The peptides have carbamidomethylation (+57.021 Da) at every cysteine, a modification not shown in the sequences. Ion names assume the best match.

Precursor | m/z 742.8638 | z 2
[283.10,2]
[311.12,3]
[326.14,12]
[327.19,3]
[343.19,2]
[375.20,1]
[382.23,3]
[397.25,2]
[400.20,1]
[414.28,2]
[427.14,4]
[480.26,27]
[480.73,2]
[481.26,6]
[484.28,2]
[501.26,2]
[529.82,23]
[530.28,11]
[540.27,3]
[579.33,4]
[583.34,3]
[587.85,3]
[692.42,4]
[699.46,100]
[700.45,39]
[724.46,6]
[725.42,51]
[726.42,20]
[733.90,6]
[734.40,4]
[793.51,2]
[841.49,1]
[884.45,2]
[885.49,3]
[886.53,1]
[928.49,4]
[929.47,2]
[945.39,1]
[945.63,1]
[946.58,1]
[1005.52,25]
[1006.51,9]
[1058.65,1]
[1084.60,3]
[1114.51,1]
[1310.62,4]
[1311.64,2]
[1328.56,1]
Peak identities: 480.26 -> y4, 692.42 -> y6, 529.82 -> y9(2+), 699.46 -> y12(2+), 427.14 -> b4, 540.27 -> b5, 793.51 -> b7, 1005.52 -> b9, 928.49 -> y8-17, 733.90 -> precursor-18(2+), 929.47 -> y8-17+i, 1006.51 -> b9+i
Peptide call: SSHDLPRPDYAAR [99%]
Mods: none | Molecular formula: C63H97N21O21 | Theoretical neutral mass: 1483.7168 Da | Cleavages seen: 5 of 12 | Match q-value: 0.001 | Protein: Xaa-Pro aminopeptidase (BAE27_08080, A0A1E7YUJ2) | Organism: Acidithiobacillus caldus | Measured neutral mass: 1483.713 Da | Order not shown by the fragments: S2-D4, P6-R7, P8-D9, Y10-R13

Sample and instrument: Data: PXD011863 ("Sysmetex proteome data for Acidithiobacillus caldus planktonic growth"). Derived from Acidithiobacillus caldus. Recorded for this sample: material: planktonic cells. Protein digestion was performed with trypsin. Instrument | LTQ Orbitrap Elite. MS2 resolution: low (0.5 m/z tolerance).